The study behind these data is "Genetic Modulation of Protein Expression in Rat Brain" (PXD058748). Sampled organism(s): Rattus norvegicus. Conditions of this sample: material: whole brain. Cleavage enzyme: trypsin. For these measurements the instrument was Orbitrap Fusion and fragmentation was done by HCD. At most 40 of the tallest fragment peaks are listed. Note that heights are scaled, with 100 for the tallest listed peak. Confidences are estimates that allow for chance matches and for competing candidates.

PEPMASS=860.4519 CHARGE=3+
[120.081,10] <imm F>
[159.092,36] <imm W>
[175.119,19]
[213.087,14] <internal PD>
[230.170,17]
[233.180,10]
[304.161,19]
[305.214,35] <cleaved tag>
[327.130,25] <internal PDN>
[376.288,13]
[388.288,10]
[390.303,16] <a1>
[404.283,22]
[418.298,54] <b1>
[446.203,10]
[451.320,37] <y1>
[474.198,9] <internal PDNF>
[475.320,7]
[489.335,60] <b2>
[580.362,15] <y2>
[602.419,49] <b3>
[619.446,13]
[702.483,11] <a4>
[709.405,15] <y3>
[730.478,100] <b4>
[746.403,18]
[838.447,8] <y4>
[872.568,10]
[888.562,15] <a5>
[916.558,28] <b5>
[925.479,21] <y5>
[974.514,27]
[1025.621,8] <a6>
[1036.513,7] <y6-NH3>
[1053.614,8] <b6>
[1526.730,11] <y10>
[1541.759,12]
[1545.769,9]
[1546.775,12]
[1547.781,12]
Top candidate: [+304.2071]-LALQWHPDNFQSEEEK[+304.2071]
Confidence: 99%
Modifications: a TMTpro tag on the N-terminus and a TMTpro tag on K16
Theoretical neutral mass: 2578.3313 Da
Intensity explained: 71%
Protein: DnaJ homolog subfamily C member 3 (Dnajc3, Q9R0T3)
Species: Rattus norvegicus
Residues the ladder does not order: P7-Q11